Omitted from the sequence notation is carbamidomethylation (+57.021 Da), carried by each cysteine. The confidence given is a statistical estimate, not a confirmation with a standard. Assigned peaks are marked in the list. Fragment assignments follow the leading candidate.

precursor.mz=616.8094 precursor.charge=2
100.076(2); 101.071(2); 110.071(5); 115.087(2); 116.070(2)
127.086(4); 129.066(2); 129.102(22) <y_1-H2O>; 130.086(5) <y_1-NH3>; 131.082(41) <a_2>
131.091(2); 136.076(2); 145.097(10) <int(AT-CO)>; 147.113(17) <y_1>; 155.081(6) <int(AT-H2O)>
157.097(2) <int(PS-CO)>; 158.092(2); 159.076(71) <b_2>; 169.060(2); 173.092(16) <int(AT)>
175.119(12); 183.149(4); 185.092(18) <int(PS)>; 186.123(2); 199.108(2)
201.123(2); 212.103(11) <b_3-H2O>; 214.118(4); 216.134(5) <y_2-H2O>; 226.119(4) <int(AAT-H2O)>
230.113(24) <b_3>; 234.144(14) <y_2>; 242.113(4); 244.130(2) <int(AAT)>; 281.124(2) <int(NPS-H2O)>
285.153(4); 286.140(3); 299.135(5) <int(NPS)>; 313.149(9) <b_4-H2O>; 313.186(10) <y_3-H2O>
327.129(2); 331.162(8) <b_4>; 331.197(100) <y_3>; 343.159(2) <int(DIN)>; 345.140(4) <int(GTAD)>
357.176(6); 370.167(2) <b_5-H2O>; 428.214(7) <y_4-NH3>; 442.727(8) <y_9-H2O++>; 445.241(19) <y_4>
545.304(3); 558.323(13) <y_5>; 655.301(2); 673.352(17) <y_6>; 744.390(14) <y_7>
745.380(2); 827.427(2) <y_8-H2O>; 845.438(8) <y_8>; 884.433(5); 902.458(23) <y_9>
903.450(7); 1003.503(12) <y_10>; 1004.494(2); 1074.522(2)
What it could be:
1) SAATGTADINPSK, probability 99%
Chemical formula: C50H85N15O21
Calculated mass: 1231.6044 Da
Explained intensity: 84%
Cleavages seen: 11 of 12
Species: Neurospora crassa
Specificity: one end was not made by the enzyme
Residues whose order the peaks leave open: S1-A2

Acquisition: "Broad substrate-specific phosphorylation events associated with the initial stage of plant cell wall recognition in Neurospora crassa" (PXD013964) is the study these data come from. The sample was prepared from Neurospora crassa. Sample conditions: strain: FGSC 2489; genotype: wild type; medium: Vogel's salts, pre-grown on 2% sucrose; treatment: glucomannodextrins; dose: 2 mM; time: 2 minute. The sample was digested using trypsin. Acquisition instrument: Q Exactive.